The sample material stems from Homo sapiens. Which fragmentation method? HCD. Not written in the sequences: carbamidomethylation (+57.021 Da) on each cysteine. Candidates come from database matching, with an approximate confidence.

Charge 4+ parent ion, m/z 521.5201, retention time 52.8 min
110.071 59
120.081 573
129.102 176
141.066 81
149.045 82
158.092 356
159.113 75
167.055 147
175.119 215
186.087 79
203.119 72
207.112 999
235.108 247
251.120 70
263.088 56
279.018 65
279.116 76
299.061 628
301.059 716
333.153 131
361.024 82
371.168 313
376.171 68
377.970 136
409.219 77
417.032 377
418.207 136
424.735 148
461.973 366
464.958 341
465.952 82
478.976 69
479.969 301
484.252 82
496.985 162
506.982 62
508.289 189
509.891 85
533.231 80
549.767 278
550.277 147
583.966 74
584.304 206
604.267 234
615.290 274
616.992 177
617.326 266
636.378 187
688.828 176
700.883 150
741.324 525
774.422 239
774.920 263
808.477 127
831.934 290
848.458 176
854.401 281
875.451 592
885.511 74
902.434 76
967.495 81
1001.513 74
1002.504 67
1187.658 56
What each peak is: 120.081 Imm-F, 158.092 y1-NH3, 175.119 y1, 207.112 a2, 235.108 b2, 409.219 y3, 424.735 y7++, 508.289 y4, 583.966 y15+++, 616.992 y16+++, 617.326 y16+++ isotope, 636.378 y5, 700.883 y12++, 774.422 y13++, 774.920 y13++ isotope, 831.934 y14++, 848.458 y7, 875.451 y15++
Rank 1: SFVSDFGRPLEPDKVFSR
Posterior probability: 99%
Theoretical neutral mass: 2082.0534 Da | Backbone bonds with an ion: 10 of 17 | Species: Homo sapiens